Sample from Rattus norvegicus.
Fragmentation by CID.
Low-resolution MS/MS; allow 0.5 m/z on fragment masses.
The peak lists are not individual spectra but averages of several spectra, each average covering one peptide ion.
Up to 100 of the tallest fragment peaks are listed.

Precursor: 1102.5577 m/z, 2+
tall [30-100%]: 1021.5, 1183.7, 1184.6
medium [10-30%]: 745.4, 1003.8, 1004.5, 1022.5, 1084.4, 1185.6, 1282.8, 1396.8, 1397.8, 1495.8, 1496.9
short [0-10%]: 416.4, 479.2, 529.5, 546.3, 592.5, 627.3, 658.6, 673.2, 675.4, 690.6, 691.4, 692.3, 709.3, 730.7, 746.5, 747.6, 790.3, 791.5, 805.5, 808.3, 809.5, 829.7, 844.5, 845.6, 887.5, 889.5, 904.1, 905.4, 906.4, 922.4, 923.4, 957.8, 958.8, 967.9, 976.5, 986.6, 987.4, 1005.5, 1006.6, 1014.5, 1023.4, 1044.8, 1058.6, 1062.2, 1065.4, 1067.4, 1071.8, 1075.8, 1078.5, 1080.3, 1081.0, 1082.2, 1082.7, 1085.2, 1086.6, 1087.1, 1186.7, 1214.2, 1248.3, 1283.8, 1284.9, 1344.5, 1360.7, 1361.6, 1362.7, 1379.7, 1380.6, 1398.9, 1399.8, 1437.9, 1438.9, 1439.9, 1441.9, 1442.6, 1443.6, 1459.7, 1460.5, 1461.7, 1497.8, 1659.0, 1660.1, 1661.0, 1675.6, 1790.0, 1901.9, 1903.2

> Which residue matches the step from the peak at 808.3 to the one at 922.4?
The residue mass of asparagine (N) is 114.0, which matches the gap of 114.1.

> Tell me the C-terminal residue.
Arginine, R.

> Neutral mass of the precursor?
Take the m/z, subtract 1.00728, multiply what remains by 2, and you get 2203.101 Da.

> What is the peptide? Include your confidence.
TDDDVYVNVPELVSELIQR
Estimated probability: 99%
Alternatives: none

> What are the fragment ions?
{"529.5": "y4", "745.4": "y6", "844.5": "y7", "1086.6": "y9", "1183.7": "y10", "1282.8": "y11", "1396.8": "y12", "1495.8": "y13", "1659.0": "y14", "546.3": "b5", "709.3": "b6", "808.3": "b7", "922.4": "b8", "1021.5": "b9", "1459.7": "b13", "1901.9": "b17", "691.4": "b6-H2O", "790.3": "b7-H2O", "905.4": "b8-NH3", "1004.5": "b9-NH3", "1442.6": "b13-NH3", "692.3": "b6-H2O iso1", "746.5": "y6 iso1", "845.6": "y7 iso1", "906.4": "b8-NH3 iso1", "923.4": "b8 iso1", "1005.5": "b9-NH3 iso1", "1022.5": "b9 iso1", "1184.6": "y10 iso1", "1283.8": "y11 iso1", "1397.8": "y12 iso1", "1443.6": "b13-NH3 iso1", "1460.5": "b13 iso1", "1496.9": "y13 iso1", "1660.1": "y14 iso1"}

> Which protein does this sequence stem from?
Beta-1,3-galactosyltransferase 4 (B3galt4, O88178), residues 168 to 186.